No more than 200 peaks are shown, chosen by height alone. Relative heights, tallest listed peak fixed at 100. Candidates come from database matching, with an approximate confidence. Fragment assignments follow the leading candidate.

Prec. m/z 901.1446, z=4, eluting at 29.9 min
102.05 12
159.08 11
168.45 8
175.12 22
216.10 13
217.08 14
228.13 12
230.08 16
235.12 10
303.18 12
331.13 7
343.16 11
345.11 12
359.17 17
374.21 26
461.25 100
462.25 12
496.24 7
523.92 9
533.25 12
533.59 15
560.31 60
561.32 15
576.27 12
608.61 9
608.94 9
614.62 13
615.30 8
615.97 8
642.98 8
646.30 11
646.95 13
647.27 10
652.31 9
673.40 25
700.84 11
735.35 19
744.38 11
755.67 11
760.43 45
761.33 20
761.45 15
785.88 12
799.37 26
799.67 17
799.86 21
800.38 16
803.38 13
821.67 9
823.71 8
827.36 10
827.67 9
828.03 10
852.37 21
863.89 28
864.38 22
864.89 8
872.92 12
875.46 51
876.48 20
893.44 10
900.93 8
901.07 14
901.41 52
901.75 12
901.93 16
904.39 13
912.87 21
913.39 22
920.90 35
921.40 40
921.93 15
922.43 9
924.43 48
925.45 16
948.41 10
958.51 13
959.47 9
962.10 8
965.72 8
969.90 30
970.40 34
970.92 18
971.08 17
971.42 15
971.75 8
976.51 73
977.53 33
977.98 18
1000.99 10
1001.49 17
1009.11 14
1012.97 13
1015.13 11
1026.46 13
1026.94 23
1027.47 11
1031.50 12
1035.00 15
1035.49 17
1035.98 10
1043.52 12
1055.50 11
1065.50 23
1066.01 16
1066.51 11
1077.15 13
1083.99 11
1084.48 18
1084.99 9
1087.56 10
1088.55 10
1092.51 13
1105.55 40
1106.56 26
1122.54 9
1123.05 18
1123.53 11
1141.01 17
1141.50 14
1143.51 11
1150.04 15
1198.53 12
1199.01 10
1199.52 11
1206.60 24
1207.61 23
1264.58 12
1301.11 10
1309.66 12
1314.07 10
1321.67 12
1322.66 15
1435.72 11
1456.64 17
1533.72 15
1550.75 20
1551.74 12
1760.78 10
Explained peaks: 461.25 y4, 976.51 y9, 560.31 y5, 875.46 y8, 924.43 b8, 760.43 y7, 1105.55 y10, 921.40 b18-H3PO4++ M+1, 920.90 b18-H3PO4++, 970.40 b18++ M+1, 969.90 b18++, 863.89 b17-H3PO4++, 799.37 b16-H3PO4++, 374.21 y3, 1106.56 y10 M+1, 673.40 y6, 1206.60 y11, 1207.61 y11 M+1, 175.12 y1, 799.86 b16-H3PO4++ M+1, 912.87 b17++, 735.35 b15-H3PO4++, 359.17 b3, 230.08 int(DN), 1141.50 b10-NH3, 217.08 int(DT), 958.51 y9-H2O, 462.25 y4 M+1, 102.05 imm E, 228.13 int(NL), 345.11 int(DND), 303.18 y2, 159.08 int(SA), 343.16 int(NLD), 700.84 b14++, 1760.78 y16-NH3, 235.12 int(HP), 959.47 y9-NH3, 652.31 y12-H2O++, 615.30 b11++, 331.13 int(NDT)
Candidate: DSRPPSFHPHAGGGS(ph)QENLDNDTETDSLVSAQR (confidence 0.95)
Mods: phosphorylation on S15
Formula: C144H222N47O60P
Theoretical neutral mass: 3600.5503 Da
Species: Homo sapiens
Precursor neutral mass: 3600.549 Da
Order taken from the database: D1-R3, P4-H8, P9-A11, S15-E17, L19-D22

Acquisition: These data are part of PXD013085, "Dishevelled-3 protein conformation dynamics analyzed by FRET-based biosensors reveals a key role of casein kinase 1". This one is from Homo sapiens. Sample details: strain: HEK293; material: immunoprecipitated FLAG-DVL3 gel band from cells; genotype: FLAG-DVL3 overexpression; extract: TiO2 phosphopeptide enrichment; method: nanoLC-MS/MS DDA HCD, 65 min gradient. The digesting enzyme was trypsin. Spectra were acquired by HCD fragmentation.